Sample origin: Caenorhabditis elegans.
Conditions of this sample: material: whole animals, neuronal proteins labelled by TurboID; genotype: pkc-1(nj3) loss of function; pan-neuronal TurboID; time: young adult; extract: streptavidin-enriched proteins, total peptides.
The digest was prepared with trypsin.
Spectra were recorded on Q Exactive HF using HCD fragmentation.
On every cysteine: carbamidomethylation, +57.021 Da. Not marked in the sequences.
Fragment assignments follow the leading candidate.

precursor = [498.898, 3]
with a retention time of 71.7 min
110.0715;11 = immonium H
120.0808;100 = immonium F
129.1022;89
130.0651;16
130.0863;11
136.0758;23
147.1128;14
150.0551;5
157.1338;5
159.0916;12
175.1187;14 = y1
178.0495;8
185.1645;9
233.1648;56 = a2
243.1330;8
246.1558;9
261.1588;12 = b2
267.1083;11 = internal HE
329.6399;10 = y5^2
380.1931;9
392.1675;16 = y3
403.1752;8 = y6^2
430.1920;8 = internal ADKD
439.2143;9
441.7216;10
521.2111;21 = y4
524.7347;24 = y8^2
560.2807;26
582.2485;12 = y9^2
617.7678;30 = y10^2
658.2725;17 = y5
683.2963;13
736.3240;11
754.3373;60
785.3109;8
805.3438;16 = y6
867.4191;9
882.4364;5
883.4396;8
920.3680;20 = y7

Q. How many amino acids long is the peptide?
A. Length: 12 residues.

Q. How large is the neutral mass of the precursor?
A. The calculation (m/z − 1.00728) × 3 returns 1493.672 Da.

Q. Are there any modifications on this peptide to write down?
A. Nope.

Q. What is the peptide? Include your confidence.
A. FLADKDFHEGCR
Est. probability: 99%
Not ruled out: none close

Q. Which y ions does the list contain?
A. y1, y3, y4, y5, y6, y7, y8, y9 and y10.

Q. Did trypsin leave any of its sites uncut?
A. 1 found, after K5.

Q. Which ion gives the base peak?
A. The peak at m/z 120.0808 is assigned to immonium F, which represents the immonium ion of phenylalanine.